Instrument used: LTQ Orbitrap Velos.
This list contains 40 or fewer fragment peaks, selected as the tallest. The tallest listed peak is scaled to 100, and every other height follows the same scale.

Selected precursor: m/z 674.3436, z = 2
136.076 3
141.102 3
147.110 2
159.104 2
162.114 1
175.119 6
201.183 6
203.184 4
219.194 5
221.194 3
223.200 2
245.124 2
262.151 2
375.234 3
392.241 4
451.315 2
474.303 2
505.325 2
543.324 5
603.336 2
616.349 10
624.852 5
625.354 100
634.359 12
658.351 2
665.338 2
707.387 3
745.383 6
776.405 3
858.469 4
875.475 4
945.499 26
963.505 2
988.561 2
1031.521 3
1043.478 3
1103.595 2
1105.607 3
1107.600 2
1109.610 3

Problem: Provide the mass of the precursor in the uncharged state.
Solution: 1346.673 Da, found by subtracting 1.00728 from the m/z and multiplying the difference by 2.

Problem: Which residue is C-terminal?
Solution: Arginine, i.e. R.

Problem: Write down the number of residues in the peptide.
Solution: It contains 9 residues.

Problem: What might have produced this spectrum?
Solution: [iTRAQ8plex]-SISDS[Phospho]VLSR
Confidence in the match: high, 99%

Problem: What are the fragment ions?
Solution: 175.12 is y1, 262.15 is y2, 375.23 is y3, 474.30 is y4, 392.24 is b1, 505.33 is b2, 707.39 is b4, 245.12 is y2-NH3, 543.32 is y5-H3PO4, 658.35 is y6-H3PO4, 745.38 is y7-H3PO4, 858.47 is y8-H3PO4, 776.41 is b5-H3PO4, 875.48 is b6-H3PO4, 988.56 is b7-H3PO4, 625.35 is p-H3PO4++, 665.34 is p-H2O++

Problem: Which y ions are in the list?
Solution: y1, y2, y3 and y4.

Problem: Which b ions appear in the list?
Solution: b1, b2 and b4.